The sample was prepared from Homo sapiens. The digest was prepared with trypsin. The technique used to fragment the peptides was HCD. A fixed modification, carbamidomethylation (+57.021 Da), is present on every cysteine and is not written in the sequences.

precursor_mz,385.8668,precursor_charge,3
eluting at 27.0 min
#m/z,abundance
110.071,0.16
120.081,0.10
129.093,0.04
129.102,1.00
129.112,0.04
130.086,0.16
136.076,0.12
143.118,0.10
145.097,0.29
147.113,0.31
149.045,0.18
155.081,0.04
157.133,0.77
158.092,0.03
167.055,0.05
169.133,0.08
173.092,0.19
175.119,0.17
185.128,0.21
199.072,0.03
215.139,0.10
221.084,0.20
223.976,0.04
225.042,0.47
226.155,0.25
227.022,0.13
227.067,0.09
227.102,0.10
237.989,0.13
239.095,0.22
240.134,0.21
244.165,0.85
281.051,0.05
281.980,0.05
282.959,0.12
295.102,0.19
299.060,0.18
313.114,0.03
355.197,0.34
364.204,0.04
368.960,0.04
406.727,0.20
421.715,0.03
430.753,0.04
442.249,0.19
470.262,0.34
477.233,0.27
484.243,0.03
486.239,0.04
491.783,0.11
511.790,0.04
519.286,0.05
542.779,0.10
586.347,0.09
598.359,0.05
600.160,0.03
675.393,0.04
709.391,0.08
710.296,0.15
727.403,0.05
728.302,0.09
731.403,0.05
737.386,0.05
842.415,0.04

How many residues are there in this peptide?
A total of 10 residues.

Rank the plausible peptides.
1) ALEDEKPEPK (confidence 99%)

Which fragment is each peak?
y1-H2O = 129.102, y1-NH3 = 130.086, y1 = 147.113, a2 = 157.133, b2 = 185.128, y2-H2O = 226.155, y2 = 244.165, y3-H2O = 355.197, y6(2+) = 364.204, y7(2+) = 421.715, y4 = 470.262, y8-H2O(2+) = 477.233, int. EKPE = 484.243, y8(2+) = 486.239, y9(2+) = 542.779, y5 = 598.359, y6-H2O = 709.391, y6 = 727.403, y7 = 842.415

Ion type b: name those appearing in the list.
b2.

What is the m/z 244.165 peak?
Assignment for m/z 244.165: y2, i.e. the last 2 residues (PK), charge 1+.

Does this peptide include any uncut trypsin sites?
Zero missed sites.